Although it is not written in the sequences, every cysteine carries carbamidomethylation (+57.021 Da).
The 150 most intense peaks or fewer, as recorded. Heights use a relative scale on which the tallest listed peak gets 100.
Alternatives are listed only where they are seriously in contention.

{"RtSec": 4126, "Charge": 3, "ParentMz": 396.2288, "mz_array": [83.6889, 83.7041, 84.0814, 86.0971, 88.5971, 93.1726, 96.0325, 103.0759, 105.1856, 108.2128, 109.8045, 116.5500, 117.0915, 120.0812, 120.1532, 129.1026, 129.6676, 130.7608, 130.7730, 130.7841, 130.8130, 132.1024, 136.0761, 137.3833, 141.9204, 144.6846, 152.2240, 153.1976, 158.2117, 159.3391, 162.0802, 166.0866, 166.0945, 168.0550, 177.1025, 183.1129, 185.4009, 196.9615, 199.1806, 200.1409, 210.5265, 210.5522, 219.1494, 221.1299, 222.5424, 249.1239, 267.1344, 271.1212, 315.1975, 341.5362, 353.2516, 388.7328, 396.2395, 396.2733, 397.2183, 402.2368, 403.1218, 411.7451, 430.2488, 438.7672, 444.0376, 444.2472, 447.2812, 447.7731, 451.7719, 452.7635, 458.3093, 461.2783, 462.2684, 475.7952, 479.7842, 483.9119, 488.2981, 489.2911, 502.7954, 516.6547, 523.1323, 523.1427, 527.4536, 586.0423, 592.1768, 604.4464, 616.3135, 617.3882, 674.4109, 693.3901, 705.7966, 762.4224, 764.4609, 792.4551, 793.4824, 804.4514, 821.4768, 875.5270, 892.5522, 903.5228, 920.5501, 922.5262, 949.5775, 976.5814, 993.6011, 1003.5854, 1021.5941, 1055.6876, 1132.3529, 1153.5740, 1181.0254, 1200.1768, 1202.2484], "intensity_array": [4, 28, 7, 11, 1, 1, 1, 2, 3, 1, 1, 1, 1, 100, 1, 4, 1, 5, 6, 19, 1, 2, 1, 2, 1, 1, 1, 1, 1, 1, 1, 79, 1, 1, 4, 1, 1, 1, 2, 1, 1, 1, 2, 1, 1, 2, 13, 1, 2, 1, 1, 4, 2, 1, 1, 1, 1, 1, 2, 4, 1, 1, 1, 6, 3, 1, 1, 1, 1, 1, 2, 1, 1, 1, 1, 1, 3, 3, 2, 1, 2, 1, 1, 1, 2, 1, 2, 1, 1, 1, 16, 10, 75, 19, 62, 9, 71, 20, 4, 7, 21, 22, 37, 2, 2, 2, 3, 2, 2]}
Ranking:
* KKRGFGFVTF, 99%
Modified residues: none
Formula: C58H87N15O12
Calculated mass: 1185.6659 Da
Precursor error: -1.1 ppm
Matched intensity: 70%
Bond coverage: 6 of 9
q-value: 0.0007
Protein: Heterogeneous nuclear ribonucleoproteins A2/B1 (HNRNPA2B1, P22626)
Location: 151-160
Organism: Homo sapiens
Order taken from the database: R3-F5
Peaks accounted for: Imm-K-NH3 (84.0814) | Imm-F (120.0812) | b2++ (129.1026) | y1 (166.0866) | y2-H2O (249.1239) | y2 (267.1344) | b7-H2O++ (402.2368) | b8-H2O++ (451.7719) | internal KRGF (489.2911) | b5 (617.3882) | b6 (674.4109) | a7 (793.4824) | b7-NH3 (804.4514) | b7 (821.4768) | a8 (892.5522) | b8-NH3 (903.5228) | b8 (920.5501) | a9 (993.6011) | b9-H2O (1003.5854) | b9 (1021.5941)

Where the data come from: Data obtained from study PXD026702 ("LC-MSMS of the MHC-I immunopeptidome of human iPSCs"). Biological source: Homo sapiens. The samples were not digested with a protease. These spectra were measured on Q Exactive HF.